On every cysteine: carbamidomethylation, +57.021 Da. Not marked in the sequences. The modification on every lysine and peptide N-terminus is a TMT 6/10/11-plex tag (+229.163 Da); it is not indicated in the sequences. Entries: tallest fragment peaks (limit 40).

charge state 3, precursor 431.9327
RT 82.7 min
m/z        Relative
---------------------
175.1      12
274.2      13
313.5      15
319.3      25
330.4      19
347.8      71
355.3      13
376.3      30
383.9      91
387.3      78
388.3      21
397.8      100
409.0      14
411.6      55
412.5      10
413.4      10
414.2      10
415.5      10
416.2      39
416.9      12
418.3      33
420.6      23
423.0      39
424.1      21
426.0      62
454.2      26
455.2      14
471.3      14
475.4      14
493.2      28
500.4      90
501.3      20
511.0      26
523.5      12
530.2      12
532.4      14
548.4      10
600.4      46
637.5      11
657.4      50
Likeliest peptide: LQEGHLLVR - firm
Modified residues: only the fixed ones; Calculated monoisotopic mass: 1292.7768 Da; Intensity explained: 55%; Backbone bonds with an ion: 7 of 8; Species: Homo sapiens; Neutral mass: 1292.776 Da; Stretches of unproven order: L1-Q2
Matched peaks: y1+ = 175.1; y2+ = 274.2; y3+ = 387.3; y4+ = 500.4; y5+ = 637.5; y5++ = 319.3; y6++ = 347.8; b2+ = 471.3; b3+ = 600.4; b4+ = 657.4; b5++ = 397.8; b7++ = 511.0; b6++ or b2-NH3+ = 454.2; parent-H2O+++ = 426.0; y3+ iso1 = 388.3; y4+ iso1 = 501.3

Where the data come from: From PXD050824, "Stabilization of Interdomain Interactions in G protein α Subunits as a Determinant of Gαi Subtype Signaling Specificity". Biological source: Homo sapiens. Enzyme: trypsin. Note that the data were acquired on Orbitrap Fusion with CID fragmentation. Fragments were measured at unit resolution, so match them within 0.5 m/z.